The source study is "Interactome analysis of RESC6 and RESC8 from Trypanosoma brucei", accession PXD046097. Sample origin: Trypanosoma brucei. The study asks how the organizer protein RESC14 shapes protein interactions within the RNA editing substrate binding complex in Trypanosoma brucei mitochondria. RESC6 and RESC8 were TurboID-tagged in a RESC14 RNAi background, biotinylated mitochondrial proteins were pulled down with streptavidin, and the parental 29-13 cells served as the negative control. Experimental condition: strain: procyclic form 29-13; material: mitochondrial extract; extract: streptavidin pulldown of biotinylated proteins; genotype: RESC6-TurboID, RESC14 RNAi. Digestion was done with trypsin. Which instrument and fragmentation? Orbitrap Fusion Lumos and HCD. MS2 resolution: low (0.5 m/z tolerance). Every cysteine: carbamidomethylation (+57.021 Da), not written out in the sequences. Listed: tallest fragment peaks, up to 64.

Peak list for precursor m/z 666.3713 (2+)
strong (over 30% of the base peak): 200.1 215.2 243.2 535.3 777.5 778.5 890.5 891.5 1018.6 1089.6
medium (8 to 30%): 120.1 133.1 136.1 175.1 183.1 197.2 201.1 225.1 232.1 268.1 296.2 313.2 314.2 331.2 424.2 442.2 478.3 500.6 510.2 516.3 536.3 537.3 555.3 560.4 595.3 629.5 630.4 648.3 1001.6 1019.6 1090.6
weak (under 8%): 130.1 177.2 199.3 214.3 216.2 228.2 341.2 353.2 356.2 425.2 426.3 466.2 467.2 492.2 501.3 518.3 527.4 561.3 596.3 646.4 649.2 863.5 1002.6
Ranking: {"ELAQLLEGFVGR": "99%"}
Precursor error: +2.7 ppm
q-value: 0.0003
Precursor neutral mass: 1330.728 Da
Identified fragments: F immonium (120.1) | y1 (175.1) | y2-H2O (214.3) | a2 (215.2) | b2-H2O (225.1) | y2 (232.1) | b2 (243.2) | b3-H2O (296.2) | y3-H2O (313.2) | y3 (331.2) | b4-H2O (424.2) | b4 (442.2) | y4 (478.3) | y5-NH3 (518.3) | a5 (527.4) | y5 (535.3) | y5+i (536.3) | b5 (555.3) | y6-H2O (646.4) | y7 (777.5) | y7+i (778.5) | y8 (890.5) | y8+i (891.5) | b9 (1001.6) | b9+i (1002.6) | y9 (1018.6) | y9+i (1019.6) | y10 (1089.6) | y10+i (1090.6)